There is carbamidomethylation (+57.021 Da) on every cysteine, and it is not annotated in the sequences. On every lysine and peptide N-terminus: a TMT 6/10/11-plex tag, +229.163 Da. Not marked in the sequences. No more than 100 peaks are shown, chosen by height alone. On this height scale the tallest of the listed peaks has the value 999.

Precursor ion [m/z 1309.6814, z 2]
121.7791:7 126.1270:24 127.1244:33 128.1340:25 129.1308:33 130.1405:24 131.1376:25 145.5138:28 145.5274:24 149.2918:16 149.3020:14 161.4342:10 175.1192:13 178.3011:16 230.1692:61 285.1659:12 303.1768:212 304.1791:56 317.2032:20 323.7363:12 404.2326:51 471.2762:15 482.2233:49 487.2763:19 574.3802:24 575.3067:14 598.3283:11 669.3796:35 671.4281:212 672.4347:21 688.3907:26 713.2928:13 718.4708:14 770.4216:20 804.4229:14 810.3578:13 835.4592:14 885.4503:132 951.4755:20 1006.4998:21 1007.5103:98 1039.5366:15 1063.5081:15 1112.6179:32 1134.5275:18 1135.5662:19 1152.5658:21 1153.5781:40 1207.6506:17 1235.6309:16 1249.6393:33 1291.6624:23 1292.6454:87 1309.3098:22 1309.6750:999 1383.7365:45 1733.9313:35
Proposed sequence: SSPPATDPGPVPSSPSQEPPTK [90%]
Formula: C109[13C]8H186N26[15N]2O39 | Monoisotopic mass: 2617.3641 Da | Precursor error: -6.1 ppm | Share of listed intensity explained: 33% | Bond coverage: 11 of 21 | Protein: UBX domain-containing protein 1 (Ubxn1, Q922Y1) | Observed mass: 2617.348 Da | Order taken from the database: P8-G9, P10-V11, P12-S14, P15-E18, P20-K22
Fragment matches: tag reporter = 126.1270 | tag reporter = 127.1244 | tag reporter = 128.1340 | tag reporter = 129.1308 | tag reporter = 130.1405 | tag reporter = 131.1376 | cleaved tag = 230.1692 | b(1) = 317.2032 | b(2) = 404.2326 | PPATD internal = 482.2233 | y(3) = 574.3802 | b(4) = 598.3283 | b(5) = 669.3796 | y(4) = 671.4281 | y(4) iso1 = 672.4347 | b(6) = 770.4216 | b(7) = 885.4503 | b(9) = 1039.5366 | y(8) = 1112.6179 | a(11) = 1207.6506 | b(11) = 1235.6309 | y(11) = 1383.7365 | y(15) = 1733.9313

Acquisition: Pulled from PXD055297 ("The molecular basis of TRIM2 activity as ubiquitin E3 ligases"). Species listed for the study: Homo sapiens and Mus musculus. Proteolytic enzyme: trypsin. The data were collected using HCD fragmentation.